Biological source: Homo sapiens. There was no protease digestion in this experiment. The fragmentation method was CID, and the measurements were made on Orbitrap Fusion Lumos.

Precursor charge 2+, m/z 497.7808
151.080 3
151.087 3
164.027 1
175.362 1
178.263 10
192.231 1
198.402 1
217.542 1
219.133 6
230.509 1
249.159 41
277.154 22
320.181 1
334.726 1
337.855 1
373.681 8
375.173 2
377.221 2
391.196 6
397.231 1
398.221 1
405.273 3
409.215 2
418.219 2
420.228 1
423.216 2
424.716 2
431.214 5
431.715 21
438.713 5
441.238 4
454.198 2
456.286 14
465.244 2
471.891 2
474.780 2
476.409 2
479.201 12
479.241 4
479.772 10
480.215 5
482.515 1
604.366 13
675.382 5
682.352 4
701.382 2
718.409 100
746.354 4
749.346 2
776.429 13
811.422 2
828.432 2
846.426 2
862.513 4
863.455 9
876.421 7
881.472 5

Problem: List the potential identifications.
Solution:
1. IYNGKVTSI, 0.99

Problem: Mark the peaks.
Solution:
ion	m/z
y2	219.133
a2	249.159
b2	277.154
y3	320.181
b3	391.196
y8^2	441.238
y6	604.366
b6	675.382
y7-NH3	701.382
y7	718.409
b7	776.429
b8-NH3	846.426
b8	863.455
y8	881.472

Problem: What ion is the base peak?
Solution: At m/z 718.409 the ion is y7, which denotes the last 7 residues (NGKVTSI), charge 1+.

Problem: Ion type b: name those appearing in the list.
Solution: b2, b3, b6, b7 and b8.

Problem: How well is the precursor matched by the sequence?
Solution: Taking 497.7820 as the calculated m/z, the error equals -2.5 ppm.